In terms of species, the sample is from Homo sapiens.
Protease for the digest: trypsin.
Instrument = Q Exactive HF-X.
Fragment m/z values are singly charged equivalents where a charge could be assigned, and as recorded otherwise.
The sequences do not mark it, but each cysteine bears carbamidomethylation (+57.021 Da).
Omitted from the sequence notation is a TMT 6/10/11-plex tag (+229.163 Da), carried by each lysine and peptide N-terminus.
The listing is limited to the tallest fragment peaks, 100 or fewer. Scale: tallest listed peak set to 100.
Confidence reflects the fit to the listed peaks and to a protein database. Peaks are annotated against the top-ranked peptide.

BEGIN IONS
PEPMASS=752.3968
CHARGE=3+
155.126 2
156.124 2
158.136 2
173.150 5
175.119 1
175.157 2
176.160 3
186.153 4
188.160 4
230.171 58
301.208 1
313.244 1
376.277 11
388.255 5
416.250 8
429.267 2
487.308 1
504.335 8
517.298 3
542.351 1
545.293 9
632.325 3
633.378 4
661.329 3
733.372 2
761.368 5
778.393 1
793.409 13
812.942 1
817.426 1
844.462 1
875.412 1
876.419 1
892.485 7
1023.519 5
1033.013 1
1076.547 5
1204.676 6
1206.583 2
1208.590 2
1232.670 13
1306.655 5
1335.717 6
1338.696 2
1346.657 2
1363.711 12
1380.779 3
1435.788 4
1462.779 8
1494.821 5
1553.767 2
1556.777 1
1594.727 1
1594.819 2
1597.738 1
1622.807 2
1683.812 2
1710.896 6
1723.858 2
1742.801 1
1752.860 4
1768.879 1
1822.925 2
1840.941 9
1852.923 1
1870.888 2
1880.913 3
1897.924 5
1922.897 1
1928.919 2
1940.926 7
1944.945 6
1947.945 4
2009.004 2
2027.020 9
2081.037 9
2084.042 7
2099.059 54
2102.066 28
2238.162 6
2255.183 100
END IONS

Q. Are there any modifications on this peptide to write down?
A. Modifications to report: none.

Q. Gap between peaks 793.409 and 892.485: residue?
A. Observed 99.076, residue mass 99.068, matched to valine (V).

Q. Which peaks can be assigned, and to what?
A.
y1 376.277
y2 504.335
y3 633.378
y4 793.409
y5 892.485
y6 1023.519
y7 1380.779
y8 1494.821
y10 1710.896
b1 416.250
b2 545.293
b3 632.325
b4 761.368
b5 875.412
b6 1232.670
b7 1363.711
b8 1462.779
b9 1622.807
y2-NH3 487.308
y11-NH3 1822.925
a1 388.255
a2 517.298
a4 733.372
a6 1204.676
a7 1335.717
a9 1594.819
parent 2255.183
tag ion 230.171
b5 isotope 876.419

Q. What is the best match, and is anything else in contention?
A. WESENKMVCEQK, secure, 99%